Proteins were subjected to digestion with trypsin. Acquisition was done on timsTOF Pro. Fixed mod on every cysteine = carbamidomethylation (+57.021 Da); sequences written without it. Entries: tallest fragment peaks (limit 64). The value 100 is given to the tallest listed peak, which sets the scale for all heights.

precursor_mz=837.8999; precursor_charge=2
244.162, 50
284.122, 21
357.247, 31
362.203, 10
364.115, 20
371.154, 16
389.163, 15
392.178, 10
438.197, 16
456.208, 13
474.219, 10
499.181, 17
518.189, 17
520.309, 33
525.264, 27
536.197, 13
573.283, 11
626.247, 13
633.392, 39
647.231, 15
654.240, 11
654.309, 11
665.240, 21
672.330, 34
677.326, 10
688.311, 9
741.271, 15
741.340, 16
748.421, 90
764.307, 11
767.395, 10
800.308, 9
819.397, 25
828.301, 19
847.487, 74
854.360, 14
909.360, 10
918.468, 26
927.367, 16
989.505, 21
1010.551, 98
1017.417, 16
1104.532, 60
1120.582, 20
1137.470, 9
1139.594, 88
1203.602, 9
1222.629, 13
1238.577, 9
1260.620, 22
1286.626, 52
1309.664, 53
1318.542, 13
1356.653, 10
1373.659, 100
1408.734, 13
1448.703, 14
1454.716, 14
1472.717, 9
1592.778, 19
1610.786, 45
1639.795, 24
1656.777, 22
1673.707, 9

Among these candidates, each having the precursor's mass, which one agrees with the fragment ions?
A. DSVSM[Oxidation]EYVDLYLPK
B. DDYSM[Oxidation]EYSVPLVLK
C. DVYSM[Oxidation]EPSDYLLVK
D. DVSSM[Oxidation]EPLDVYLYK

A. Matched fragment ions of the b and y series: 17 for A, 0 for B, 1 for C and 7 for D.

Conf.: very high, 99%
Peak assignments:
244.162: y2
357.247: y3
520.309: y4
633.392: y5
748.421: y6
847.487: y7
1010.551: y8
1139.594: y9
1286.626: y10
1373.659: y11
1472.717: y12
389.163: b4
536.197: b5
665.240: b6
828.301: b7
927.367: b8
1318.542: b11
1222.629: y10-CH4SO
1309.664: y11-CH4SO
1408.734: y12-CH4SO
1454.716: y12-H2O
284.122: b3-H2O
371.154: b4-H2O
518.189: b5-H2O
647.231: b6-H2O
764.307: b7-CH4SO
909.360: b8-H2O
1137.470: b10-H2O
800.308: a7
364.115: internal SM[Oxidation]E
392.178: internal EYV